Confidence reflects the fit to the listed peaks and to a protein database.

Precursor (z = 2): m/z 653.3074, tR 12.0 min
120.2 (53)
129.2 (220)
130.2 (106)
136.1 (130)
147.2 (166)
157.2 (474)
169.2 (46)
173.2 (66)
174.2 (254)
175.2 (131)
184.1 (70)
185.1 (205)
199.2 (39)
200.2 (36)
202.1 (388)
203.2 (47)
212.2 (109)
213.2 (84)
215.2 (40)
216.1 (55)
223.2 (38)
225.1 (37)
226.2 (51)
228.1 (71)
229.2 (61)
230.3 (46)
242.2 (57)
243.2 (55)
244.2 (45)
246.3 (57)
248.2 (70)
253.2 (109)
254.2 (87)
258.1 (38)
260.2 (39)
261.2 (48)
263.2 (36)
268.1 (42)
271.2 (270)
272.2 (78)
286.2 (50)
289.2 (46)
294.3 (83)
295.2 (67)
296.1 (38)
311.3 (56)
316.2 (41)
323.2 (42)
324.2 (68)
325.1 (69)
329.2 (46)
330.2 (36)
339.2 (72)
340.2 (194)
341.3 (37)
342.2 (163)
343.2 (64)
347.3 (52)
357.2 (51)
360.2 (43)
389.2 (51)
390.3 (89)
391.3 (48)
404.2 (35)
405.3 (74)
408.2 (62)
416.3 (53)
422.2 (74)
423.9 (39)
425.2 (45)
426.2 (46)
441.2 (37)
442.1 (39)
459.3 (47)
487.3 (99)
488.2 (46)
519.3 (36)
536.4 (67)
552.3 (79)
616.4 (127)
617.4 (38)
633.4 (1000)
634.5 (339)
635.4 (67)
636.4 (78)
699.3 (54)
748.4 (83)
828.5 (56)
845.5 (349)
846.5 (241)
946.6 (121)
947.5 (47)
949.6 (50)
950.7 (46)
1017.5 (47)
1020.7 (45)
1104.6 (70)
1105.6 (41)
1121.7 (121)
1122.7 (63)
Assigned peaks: {"147.2": "y1 +K", "294.3": "y2 +F", "422.2": "y3 +Q", "536.4": "y4 +N", "633.4": "y5 +P", "748.4": "y6 +D", "845.5": "y7 +P", "946.6": "y8 +T", "1017.5": "y9 +A", "1104.6": "y10 +S", "202.1": "b2 +NS", "289.2": "b3 +S", "360.2": "b4 +A", "129.2": "y1-H2O", "405.3": "y3-NH3", "519.3": "y4-NH3", "616.4": "y5-NH3", "828.5": "y7-NH3", "184.1": "b2-H2O", "185.1": "b2-NH3", "271.2": "b3-H2O", "342.2": "b4-H2O", "174.2": "a2", "261.2": "a3", "120.2": "immonium F", "617.4": "y5-NH3 13C", "634.5": "y5 13C", "846.5": "y7 13C", "947.5": "y8 13C", "1105.6": "y10 13C"}
Leading candidate: NSSATPDPNQFK [near certain]
Chemical formula: C55H84N16O21

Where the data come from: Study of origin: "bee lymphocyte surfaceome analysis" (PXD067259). The sample under study is from Apis mellifera. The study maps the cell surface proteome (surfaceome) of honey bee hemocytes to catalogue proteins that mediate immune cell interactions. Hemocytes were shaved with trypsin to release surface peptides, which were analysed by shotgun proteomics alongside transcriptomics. The sample: material: hemocytes; extract: cell-surface tryptic shaving peptides. The digesting enzyme was trypsin. Acquired on Orbitrap Exploris 240 with HCD. Low-resolution MS/MS; allow 0.5 m/z on fragment masses.